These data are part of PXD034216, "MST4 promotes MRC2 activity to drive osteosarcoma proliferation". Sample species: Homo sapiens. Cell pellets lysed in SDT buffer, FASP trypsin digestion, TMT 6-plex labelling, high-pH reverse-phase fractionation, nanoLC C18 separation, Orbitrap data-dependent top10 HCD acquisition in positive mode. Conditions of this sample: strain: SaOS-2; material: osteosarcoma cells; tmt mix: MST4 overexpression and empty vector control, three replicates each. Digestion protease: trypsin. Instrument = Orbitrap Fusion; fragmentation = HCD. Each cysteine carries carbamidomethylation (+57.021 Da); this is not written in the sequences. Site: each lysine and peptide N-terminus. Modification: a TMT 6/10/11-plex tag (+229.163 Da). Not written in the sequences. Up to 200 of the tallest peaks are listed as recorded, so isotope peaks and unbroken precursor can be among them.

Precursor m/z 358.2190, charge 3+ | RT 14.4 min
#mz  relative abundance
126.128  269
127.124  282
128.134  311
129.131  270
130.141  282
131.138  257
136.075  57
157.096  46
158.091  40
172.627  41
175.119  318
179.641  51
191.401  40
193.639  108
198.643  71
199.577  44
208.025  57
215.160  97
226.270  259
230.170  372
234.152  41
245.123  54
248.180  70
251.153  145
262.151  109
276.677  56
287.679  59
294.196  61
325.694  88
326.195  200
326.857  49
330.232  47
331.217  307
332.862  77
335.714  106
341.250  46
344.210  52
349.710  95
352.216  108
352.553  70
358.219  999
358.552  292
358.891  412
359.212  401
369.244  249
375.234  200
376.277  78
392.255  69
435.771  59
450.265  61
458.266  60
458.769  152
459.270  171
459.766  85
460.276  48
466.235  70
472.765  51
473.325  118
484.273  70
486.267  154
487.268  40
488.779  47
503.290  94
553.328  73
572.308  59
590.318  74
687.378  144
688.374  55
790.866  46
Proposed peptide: RPSQLSR (0.99)
Chemical formula: C42[13C]4H82N15[15N]O13
Mass error: -0.0 ppm
Matched intensity: 54%
Bond coverage: 6 of 6
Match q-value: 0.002
Matched peaks: 175.119 y1 +R | 262.151 y2 +S | 375.234 y3 +L | 503.290 y4 +Q | 590.318 y5 +S | 687.378 y6 +P | 193.639 b1 2+ +R | 349.710 b4 2+ +PSQ | 158.091 y1-NH3 | 245.123 y2-NH3 | 486.267 y4-NH3 | 572.308 y5-H2O | 553.328 b3-NH3 | 276.677 b3-H2O 2+ | 352.216 precursor-H2O 3+ | 358.219 precursor 3+ | 230.170 whole tag | 126.128 reporter | 127.124 reporter | 128.134 reporter | 129.131 reporter | 130.141 reporter | 131.138 reporter | 352.553 precursor-H2O 3+ M+1 | 358.552 precursor 3+ M+1 | 487.268 y4-NH3 M+1